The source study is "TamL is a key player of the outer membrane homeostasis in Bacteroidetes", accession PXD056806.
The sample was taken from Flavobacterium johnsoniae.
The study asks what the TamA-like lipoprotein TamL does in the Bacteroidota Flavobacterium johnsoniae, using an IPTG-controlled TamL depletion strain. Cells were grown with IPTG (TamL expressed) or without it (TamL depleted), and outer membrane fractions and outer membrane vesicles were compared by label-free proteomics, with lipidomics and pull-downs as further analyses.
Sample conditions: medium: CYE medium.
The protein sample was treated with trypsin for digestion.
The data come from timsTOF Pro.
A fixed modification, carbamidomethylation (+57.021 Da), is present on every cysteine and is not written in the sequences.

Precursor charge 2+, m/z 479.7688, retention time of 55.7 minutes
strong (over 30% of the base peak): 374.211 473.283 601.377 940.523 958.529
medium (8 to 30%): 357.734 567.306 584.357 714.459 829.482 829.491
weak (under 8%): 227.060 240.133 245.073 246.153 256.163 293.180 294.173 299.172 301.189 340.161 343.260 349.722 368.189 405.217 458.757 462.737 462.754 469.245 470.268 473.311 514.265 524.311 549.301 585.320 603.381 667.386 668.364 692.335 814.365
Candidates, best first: {"EDLKVQAR": "confident"}
Mods: none
Calculated mass: 957.5243 Da
Precursor mass error: -1.4 ppm
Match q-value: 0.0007
Observed mass: 957.523 Da
Residues whose order the peaks leave open: A7-R8
Assigned peaks:
- b2-H2O, 227.06
- b2, 245.07
- y2, 246.15
- internal-VQA, 299.17
- y5 2+, 301.19
- y6 2+, 357.73
- y3, 374.21
- y4, 473.28
- b5-H2O, 567.31
- y5-NH3, 584.36
- b5, 585.32
- y5, 601.38
- y6, 714.46
- y7, 829.49
- parent, 958.53